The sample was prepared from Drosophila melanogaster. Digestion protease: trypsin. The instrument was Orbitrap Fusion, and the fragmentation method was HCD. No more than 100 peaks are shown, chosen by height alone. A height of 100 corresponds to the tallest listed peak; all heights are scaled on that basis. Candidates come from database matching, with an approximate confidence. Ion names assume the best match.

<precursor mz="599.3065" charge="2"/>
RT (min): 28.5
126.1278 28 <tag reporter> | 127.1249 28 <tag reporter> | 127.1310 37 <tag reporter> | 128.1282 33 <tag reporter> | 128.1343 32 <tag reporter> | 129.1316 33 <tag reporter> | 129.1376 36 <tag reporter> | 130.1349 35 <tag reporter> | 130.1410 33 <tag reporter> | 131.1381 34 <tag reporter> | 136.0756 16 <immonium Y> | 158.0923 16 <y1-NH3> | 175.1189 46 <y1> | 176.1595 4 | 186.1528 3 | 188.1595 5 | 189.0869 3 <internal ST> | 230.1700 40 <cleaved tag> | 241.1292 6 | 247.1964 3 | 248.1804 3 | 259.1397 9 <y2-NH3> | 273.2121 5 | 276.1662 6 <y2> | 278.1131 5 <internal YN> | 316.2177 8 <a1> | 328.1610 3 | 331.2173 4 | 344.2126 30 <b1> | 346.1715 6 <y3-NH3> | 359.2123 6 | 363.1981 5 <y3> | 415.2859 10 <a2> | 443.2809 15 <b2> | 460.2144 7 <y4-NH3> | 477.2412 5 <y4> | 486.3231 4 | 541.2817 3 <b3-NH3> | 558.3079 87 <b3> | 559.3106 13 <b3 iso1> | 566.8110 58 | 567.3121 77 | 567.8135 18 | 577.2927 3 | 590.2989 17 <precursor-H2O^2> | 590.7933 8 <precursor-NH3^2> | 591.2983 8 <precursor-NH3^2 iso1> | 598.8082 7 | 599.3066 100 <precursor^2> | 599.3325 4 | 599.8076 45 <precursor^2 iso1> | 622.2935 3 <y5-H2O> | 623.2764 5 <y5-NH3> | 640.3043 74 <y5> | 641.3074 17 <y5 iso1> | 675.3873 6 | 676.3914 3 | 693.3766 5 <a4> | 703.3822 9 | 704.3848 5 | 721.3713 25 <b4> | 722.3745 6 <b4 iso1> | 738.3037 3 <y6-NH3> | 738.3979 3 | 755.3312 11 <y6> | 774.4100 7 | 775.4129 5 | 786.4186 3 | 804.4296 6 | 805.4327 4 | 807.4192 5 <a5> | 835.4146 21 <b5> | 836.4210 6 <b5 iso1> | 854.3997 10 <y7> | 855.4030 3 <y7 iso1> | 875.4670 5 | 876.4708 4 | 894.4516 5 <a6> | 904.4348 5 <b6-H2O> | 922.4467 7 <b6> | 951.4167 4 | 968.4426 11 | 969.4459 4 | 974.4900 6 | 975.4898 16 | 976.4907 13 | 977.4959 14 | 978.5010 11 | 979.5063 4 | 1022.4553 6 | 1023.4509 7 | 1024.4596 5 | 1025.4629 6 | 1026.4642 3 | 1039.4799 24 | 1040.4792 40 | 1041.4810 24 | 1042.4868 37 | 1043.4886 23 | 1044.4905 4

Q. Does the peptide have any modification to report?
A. Yes, it carries a TMT 6/10/11-plex tag on the N-terminus.

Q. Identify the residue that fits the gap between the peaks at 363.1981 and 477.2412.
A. Here the gap is 114.0431, a match for asparagine (N) with its residue mass of 114.0429.

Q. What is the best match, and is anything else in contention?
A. [TMT6plex]-NVDYNSTR (firm, 99%)

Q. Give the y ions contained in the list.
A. y1, y2, y3, y4, y5, y6 and y7.

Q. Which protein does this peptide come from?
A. Ubiquitin carboxyl-terminal hydrolase 7 (Usp7, Q9VYQ8), residues 363 to 370.